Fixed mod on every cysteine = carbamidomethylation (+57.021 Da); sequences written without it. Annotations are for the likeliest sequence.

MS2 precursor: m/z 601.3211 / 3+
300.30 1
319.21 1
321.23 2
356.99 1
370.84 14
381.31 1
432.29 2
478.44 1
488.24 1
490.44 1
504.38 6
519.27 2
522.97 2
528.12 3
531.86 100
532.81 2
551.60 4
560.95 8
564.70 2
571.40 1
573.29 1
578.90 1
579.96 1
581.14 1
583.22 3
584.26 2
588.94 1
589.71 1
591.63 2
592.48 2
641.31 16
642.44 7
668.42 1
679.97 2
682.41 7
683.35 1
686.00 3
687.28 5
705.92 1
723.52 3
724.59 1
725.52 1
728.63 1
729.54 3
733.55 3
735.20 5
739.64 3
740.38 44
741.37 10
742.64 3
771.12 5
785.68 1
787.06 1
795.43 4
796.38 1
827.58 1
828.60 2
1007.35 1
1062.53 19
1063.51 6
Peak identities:
ion	m/z
b5^2+	321.23
b6^2+	370.84
b9^2+	504.38
y5	519.27
b4	528.12
y10^2+	531.86
b10^2+	560.95
b5	641.31
y6	682.41
y6 isotope	683.35
b12^2+	686.00
b13-H2O^2+	733.55
b6	740.38
b6 isotope	741.37
b13^2+	742.64
b14^2+	771.12
y7	795.43
y7 isotope	796.38
b15^2+	828.60
y10	1062.53
y10 isotope	1063.51
Best match: HFDQLVPGIIYSLGDK
Probability correct: 99%
Modified residues: none | Calculated monoisotopic mass: 1800.9410 Da | Intensity explained: 78% | Bonds covered: 10 of 15 | Precursor neutral mass: 1800.941 Da

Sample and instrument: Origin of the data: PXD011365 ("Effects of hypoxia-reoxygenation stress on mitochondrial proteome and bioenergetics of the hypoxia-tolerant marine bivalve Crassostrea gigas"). Organism: Magallana gigas. Sample conditions: material: gill mitochondria; extract: phosphoprotein-enriched mitochondrial proteins. The sample was digested using trypsin. Fragment masses are of low resolution, good to about 0.5 m/z.